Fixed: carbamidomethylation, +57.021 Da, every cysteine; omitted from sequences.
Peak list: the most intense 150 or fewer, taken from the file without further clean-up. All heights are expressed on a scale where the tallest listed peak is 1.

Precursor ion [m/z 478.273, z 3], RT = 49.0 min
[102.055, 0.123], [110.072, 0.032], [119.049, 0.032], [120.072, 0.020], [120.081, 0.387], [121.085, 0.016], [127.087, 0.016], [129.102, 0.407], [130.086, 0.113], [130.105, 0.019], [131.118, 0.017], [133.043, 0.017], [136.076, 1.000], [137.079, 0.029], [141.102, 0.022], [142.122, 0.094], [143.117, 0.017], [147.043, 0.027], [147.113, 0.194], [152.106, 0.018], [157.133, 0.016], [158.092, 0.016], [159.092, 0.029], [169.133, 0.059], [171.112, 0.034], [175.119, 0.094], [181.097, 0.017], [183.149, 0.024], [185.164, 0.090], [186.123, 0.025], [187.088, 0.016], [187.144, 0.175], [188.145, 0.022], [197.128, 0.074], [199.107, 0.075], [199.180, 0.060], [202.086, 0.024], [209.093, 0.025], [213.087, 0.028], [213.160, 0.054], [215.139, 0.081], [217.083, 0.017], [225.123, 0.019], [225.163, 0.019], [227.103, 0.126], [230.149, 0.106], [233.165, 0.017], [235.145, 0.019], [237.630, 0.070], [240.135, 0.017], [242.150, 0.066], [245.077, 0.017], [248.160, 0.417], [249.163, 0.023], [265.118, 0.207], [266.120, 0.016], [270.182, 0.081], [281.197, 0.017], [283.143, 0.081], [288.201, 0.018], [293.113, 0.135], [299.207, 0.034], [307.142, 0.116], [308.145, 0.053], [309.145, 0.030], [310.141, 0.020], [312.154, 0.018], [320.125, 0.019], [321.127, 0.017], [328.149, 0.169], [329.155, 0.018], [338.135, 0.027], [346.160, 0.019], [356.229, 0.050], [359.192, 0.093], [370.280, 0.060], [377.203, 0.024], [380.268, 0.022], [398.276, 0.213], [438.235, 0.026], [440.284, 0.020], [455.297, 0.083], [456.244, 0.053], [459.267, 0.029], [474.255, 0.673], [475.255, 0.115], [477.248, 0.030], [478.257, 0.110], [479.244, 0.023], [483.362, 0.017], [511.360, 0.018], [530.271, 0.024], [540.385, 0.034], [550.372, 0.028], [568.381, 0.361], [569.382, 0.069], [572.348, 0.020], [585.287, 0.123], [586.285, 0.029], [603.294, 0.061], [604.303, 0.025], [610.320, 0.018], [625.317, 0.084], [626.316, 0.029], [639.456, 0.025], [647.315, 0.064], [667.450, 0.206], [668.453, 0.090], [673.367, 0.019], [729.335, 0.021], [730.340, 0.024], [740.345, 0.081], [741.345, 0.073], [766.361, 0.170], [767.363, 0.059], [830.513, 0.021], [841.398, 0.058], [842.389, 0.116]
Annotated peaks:
  136.076 immonium Y
  474.255 y4+
  248.160 y2+
  129.102 y1-H2O+
  568.381 b6+
  398.276 b4+
  265.118 int. YE-CO
  667.450 b7+
  147.113 y1+
  766.361 y6+
  328.149 int. PET
  293.113 int. YE
  227.103 int. EP
  585.287 y5-H2O+
  102.055 immonium E
  475.255 y4+ iso1
  130.086 y1-NH3+
  230.149 y2-H2O+
  359.192 y3-H2O+
  668.453 b7+ iso1
  185.164 int. LV-CO
  270.182 int. GLV
  199.107 int. EP-CO
  237.630 y4++
  569.382 b6+ iso1
  603.294 y5+
  370.280 a4+
  767.363 y6+ iso1
  213.160 int. LV
  456.244 y4-H2O+
  540.385 a6+
  171.112 int. GL
  299.207 b3+
  137.079 immonium Y iso1
  586.285 y5-H2O+ iso1
  550.372 b6-H2O+
  209.093 int. EP-H2O
  604.303 y5+ iso1
  639.456 a7+
  186.123 b2+
  377.203 y3+
  249.163 y2+ iso1
  141.102 b3-H2O++
  380.268 b4-H2O+
  830.513 b8+
  310.141 int. PET-H2O
  130.105 y1-H2O+ iso1
  329.155 int. PET iso1
  511.360 b5+
  483.362 a5+
  281.197 b3-H2O+
  143.117 int. GL-CO
  266.120 int. YE-CO iso1
Rank 1: KGLVLGVYEPETK
Probability correct: 99%
Explained intensity: 68%
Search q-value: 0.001
Protein: Cytosol aminopeptidase (DPMN_167154, A0A9D4IYI9)
Location: 3-15
Species: Dreissena polymorpha
Neutral mass: 1431.797 Da
Termini: one end was not made by the enzyme

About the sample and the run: The sample was obtained from Dreissena polymorpha. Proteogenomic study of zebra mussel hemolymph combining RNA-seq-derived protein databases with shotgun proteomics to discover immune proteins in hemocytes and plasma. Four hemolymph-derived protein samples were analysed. Digested with trypsin. The peptides were measured on Q Exactive.